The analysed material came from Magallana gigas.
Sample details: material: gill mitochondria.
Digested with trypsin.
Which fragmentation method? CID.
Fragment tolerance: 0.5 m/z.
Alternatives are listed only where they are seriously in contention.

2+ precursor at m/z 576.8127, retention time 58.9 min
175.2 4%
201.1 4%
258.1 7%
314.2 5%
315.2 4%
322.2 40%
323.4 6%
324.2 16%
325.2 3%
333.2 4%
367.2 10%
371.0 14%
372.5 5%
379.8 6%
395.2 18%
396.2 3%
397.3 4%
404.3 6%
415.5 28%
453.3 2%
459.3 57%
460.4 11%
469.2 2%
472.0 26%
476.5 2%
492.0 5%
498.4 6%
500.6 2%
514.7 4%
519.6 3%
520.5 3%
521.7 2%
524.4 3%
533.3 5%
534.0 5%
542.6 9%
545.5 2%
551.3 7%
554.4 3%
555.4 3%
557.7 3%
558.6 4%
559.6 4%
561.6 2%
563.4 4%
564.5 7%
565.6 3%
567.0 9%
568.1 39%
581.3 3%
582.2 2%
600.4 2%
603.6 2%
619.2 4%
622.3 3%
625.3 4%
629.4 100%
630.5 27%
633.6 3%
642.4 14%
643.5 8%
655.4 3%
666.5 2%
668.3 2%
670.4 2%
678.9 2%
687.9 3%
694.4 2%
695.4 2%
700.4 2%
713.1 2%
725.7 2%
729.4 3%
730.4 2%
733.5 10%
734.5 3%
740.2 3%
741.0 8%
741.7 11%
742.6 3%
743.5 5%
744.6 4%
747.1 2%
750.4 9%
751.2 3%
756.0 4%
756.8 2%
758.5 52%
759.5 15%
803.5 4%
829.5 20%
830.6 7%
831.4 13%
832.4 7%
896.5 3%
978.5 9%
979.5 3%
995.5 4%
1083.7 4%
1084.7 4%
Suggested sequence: [-17.0265]-QVLAEGLHFR
Estimated confidence: high
Other possibilities: none in contention
PTMs: cyclisation to pyroglutamate on the N-terminus
Mass error: +1.8 ppm
Explained intensity: 63%
Bonds covered: 8 of 9
Order taken from the database: Q1-V2
Matched peaks:
629.4: y5
459.3: y3
758.5: y6
322.2: y2
568.1: precursor-H2O(2+)
415.5: y7(2+)
630.5: y5 isotope
472.0: y8(2+)
829.5: y7
395.2: b4
324.2: b3
759.5: y6 isotope
371.0: y6-H2O(2+)
831.4: b8
460.4: y3 isotope
367.2: a4
978.5: b9
830.6: y7 isotope
832.4: b8 isotope
175.2: y1
524.4: b5
979.5: b9 isotope
581.3: b6
396.2: b4 isotope
694.4: b7